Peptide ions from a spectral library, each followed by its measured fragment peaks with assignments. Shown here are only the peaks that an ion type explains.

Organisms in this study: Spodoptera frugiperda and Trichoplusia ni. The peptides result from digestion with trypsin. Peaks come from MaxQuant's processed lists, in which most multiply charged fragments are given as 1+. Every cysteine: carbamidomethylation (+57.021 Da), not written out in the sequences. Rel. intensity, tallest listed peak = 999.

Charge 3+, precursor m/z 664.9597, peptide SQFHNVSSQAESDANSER
<pre>
175.1199 (111) [y1]
216.0976 (232) [b2]
576.2826 (125) [y5]
614.2747 (87) [b5]
691.3004 (275) [y6]
713.3402 (196) [b6]
778.3346 (999) [y7]
800.3707 (228) [b7]
907.3775 (475) [y8]
978.4165 (588) [y9]
</pre>
Reliability: very strong, 99%

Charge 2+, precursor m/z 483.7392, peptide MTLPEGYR
<pre>
136.0754 (12) [Imm-Y]
175.1185 (31) [y1]
205.1007 (91) [a2]
215.0852 (216) [b2-H2O]
227.1021 (19) [internal PE]
233.0957 (98) [b2]
328.1704 (56) [b3-H2O]
367.6939 (22) [y6++]
395.2039 (78) [y3]
524.2491 (56) [y4]
603.2927 (11) [y5-H2O]
604.2693 (36) [y5-NH3]
621.2997 (999) [y5]
734.3821 (216) [y6]
835.4323 (153) [y7]
</pre>
Reliability: very strong, 99%

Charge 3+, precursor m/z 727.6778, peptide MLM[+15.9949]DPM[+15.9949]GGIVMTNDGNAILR
<pre>
175.1191 (196) [y1]
216.0972 (60) [internal TN]
217.1373 (175) [a2]
245.0956 (59) [internal PM[+15.9949]]
245.1330 (40) [b2]
263.0694 (51) [internal M[+15.9949]D]
288.2040 (145) [y2]
401.2894 (40) [y3]
472.3268 (62) [y4]
507.1981 (61) [b4]
643.3898 (745) [y6]
751.2818 (54) [b6]
758.4193 (486) [y7]
865.3234 (637) [b8]
872.4634 (766) [y8]
914.4155 (161) [b9-CH4SO]
956.4791 (110) [y9-NH3]
973.5083 (999) [y9]
978.4116 (719) [b9]
1077.4835 (159) [b10]
1086.5275 (81) [y10-H2O]
1087.5181 (484) [y10-NH3]
1104.5454 (877) [y10]
1203.6235 (157) [y11]
</pre>
Reliability: strong, 90%
Not ruled out: M[+15.9949]LMDPM[+15.9949]GGIVMTNDGNAILR [very weak, 10%]